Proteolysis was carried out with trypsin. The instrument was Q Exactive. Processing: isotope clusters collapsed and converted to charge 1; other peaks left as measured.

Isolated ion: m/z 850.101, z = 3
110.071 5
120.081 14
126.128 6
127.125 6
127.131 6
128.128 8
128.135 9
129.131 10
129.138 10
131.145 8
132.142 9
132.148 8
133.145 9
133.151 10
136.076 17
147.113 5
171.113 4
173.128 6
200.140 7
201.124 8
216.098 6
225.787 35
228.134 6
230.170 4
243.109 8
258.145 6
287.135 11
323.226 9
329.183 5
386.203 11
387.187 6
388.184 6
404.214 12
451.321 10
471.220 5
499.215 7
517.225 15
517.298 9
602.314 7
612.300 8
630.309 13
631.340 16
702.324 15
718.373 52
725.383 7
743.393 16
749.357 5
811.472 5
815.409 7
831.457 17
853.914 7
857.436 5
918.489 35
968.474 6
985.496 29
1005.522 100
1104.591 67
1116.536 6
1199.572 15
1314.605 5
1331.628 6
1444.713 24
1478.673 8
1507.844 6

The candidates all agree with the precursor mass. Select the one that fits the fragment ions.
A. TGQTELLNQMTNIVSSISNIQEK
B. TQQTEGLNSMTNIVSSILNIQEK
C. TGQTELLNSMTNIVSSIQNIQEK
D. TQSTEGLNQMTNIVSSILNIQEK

A fits best.

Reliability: 0.99
Annotation: 1005.522 is y9 | 1104.591 is y10 | 718.373 is y6 | 918.489 is y8 | 985.496 is b9 | 1444.713 is b13 | 831.457 is y7 | 631.340 is y5 | 743.393 is b7 | 517.225 is b5 | 1199.572 is b11-H2O | 630.309 is b6 | 404.214 is y3 | 287.135 is b3 | 386.203 is y3-H2O | 517.298 is y4 | 612.300 is b6-H2O | 243.109 is int(NQ) | 201.124 is int(SI) | 602.314 is a6 | 499.215 is b5-H2O | 725.383 is b7-H2O | 200.140 is int(LN-CO) | 216.098 is int(TN) | 388.184 is b4 | 1331.628 is b12 | 258.145 is y2-H2O | 1116.536 is b10 | 228.134 is int(LN) | 173.128 is int(SI-CO) | 387.187 is y3-NH3 | 968.474 is b9-NH3 | 329.183 is int(TNI) | 147.113 is y1 | 857.436 is b8 | 1314.605 is b12-NH3